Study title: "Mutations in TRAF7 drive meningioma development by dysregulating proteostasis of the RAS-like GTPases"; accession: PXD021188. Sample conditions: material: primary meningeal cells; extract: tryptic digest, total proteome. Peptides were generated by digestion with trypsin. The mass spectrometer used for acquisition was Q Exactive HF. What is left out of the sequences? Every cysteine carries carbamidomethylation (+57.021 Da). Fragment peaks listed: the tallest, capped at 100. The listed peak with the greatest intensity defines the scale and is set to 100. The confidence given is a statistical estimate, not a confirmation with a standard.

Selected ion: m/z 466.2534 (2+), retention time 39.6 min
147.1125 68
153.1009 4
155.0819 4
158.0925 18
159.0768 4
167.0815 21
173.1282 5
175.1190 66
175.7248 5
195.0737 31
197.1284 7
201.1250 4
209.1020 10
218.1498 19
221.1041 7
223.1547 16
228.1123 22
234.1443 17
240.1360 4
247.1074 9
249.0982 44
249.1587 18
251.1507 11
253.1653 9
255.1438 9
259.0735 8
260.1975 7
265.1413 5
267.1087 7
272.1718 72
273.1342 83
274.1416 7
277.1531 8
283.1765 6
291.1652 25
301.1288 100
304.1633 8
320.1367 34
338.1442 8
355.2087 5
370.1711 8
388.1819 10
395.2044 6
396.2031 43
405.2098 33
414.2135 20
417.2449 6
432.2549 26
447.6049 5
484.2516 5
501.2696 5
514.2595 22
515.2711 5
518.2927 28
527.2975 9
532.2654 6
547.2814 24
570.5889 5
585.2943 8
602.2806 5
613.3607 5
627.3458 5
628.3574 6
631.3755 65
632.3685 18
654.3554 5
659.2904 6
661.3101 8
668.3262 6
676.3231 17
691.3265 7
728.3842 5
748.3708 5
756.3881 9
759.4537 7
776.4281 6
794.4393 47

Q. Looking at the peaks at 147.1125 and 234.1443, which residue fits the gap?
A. Gap: 87.0318 | Match: serine (S) | Residue mass: 87.0320

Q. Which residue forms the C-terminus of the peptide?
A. Lysine, written K.

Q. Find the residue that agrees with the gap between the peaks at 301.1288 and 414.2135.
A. Delta = 113.0847; match: leucine or isoleucine (L/I) (residue mass 113.0841).

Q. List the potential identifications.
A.
- HYILNGSK [99%]

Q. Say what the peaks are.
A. y(1)+ = 147.1125, y(2)+ = 234.1443, YI-CO internal = 249.1587, b(4)-H2O++ = 255.1438, a(2)+ = 273.1342, y(3)-NH3+ = 274.1416, YI internal = 277.1531, y(3)+ = 291.1652, b(2)+ = 301.1288, y(4)-NH3+ = 388.1819, b(3)-H2O+ = 396.2031, y(4)+ = 405.2098, b(3)+ = 414.2135, y(5)-NH3+ = 501.2696, y(5)+ = 518.2927, b(4)+ = 527.2975, y(6)-H2O+ = 613.3607, y(6)+ = 631.3755, y(7)-H2O+ = 776.4281, y(7)+ = 794.4393

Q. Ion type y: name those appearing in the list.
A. y1, y2, y3, y4, y5, y6 and y7.

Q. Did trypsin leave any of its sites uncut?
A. There are none.

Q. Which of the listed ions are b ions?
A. b2, b3 and b4.

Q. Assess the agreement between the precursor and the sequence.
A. That is an error of -0.1 ppm, since the calculated m/z is 466.2534.